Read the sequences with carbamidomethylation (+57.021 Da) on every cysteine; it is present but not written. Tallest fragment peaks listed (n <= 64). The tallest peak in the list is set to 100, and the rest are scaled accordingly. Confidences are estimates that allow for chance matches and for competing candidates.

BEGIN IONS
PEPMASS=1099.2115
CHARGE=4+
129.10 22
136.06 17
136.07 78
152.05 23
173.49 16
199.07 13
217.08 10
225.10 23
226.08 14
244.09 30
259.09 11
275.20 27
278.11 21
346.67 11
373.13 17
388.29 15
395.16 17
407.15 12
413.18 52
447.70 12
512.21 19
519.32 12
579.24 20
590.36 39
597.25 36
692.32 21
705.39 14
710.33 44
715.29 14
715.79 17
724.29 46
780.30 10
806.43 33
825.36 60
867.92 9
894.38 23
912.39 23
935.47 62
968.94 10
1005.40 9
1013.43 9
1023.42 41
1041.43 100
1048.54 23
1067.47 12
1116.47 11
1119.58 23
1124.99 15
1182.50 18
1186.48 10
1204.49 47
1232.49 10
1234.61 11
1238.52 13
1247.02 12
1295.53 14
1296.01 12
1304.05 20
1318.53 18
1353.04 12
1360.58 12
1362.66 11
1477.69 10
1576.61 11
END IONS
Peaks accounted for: 275.20 (y2 +KK), 388.29 (y3 +I), 519.32 (y4 +M), 590.36 (y5 +A), 705.39 (y6 +D), 806.43 (y7 +T), 935.47 (y8 +E), 1048.54 (y9 +I), 1119.58 (y10 +A), 1234.61 (y11 +D), 1362.66 (y12 +Q), 1477.69 (y13 +D), 867.92 (y15 2+ +EK), 968.94 (y17 2+ +SD), 1116.47 (y19 2+ +S[Phospho]Q), 1296.01 (y22 2+ +EDD), 1353.04 (y23 2+ +N), 1295.53 (y33 3+), 225.10 (b2 +HS), 413.18 (b4 +TS), 597.25 (b6 +PS), 710.33 (b7 +L), 825.36 (b8 +D), 912.39 (b9 +S), 1041.43 (b10 +E), 1204.49 (b11 +Y), 1318.53 (b12 +N), 724.29 (b13 2+ +E), 1576.61 (b14 +E), 129.10 (y1-H2O), 1067.47 (y19-H3PO4 2+), 1124.99 (y20-H3PO4 2+), 1182.50 (y21-H3PO4 2+), 1247.02 (y22-H3PO4 2+), 1304.05 (y23-H3PO4 2+), 1360.58 (y24-H3PO4 2+), 395.16 (b4-H2O), 579.24 (b6-H2O), 692.32 (b7-H2O), 346.67 (b7-H2O 2+), 894.38 (b9-H2O), 447.70 (b9-H2O 2+), 1023.42 (b10-H2O), 512.21 (b10-H2O 2+), 1186.48 (b11-H2O), 715.29 (b13-H2O 2+), 715.79 (b13-NH3 2+), 780.30 (b14-NH3 2+), 1013.43 (a10), 199.07 (int SE-H2O), 217.08 (int SE), 226.08 (int NE-H2O), 244.09 (int NE), 259.09 (int EE), 278.11 (int YN), 373.13 (int NEE), 407.15 (int EYN), 136.07 (imm Y)
Suggested sequence: HSTSPSLDSEYNEELNEDDS[Phospho]QSDEKDQDAIETDAMIKK
Reliability: likely
Not ruled out: HSTSPSLDSEYNEELNEDDSQS[Phospho]DEKDQDAIETDAMIKK (unlikely)
Positional isomers that this scan does not fully resolve.
Precursor neutral mass: 4392.817 Da

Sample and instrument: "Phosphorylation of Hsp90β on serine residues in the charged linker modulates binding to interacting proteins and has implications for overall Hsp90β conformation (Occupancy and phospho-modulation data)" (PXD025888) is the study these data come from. Taxonomy: Homo sapiens. The instrument in this experiment was Orbitrap Fusion.